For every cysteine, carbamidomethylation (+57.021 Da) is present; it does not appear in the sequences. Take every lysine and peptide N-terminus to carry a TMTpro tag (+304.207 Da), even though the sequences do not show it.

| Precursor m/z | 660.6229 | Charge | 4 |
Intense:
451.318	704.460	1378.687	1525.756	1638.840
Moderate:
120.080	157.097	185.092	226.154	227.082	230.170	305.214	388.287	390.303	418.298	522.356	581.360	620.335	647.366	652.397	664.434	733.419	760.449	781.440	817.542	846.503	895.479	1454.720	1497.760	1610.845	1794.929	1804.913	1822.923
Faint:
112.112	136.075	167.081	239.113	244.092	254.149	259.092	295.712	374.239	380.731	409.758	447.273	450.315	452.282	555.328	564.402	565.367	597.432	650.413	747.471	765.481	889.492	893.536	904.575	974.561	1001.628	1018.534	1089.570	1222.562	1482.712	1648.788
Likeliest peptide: IYAENPDRDFLPSIGT[Dehydrated]LK, probability 0.85
Modified residues: dehydration on T16
Formula: C109[13C]14H193N25[15N]4O34
Calculated mass: 2638.4616 Da
Precursor mass error: +0.3 ppm
Intensity explained: 67%
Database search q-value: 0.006
Stretches of unproven order: P6-D9, G15-T16
Ions assigned: 120.08 [F immonium], 136.08 [Y immonium], 157.10 [int PS-CO], 167.08 [int PS-H2O], 185.09 [int PS], 244.09 [int EN], 254.15 [int IGT[Dehydrated]], 305.21 [cleaved tag], 390.30 [a_1], 418.30 [b_1], 451.32 [y_1], 564.40 [y_2], 581.36 [b_2], 652.40 [b_3], 704.46 [y_4], 781.44 [b_4], 817.54 [y_5], 895.48 [b_5], 904.58 [y_6], 1001.63 [y_7], 1378.69 [b_9], 1497.76 [a_10], 1525.76 [b_10], 1610.85 [a_11], 1638.84 [b_11], 1794.93 [a_13], 1804.91 [b_13-H2O], 1822.92 [b_13]

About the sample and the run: Digest: trypsin. The experiment used Orbitrap Exploris 480 as its mass spectrometer. Note that fragments of known charge are reported as if singly charged.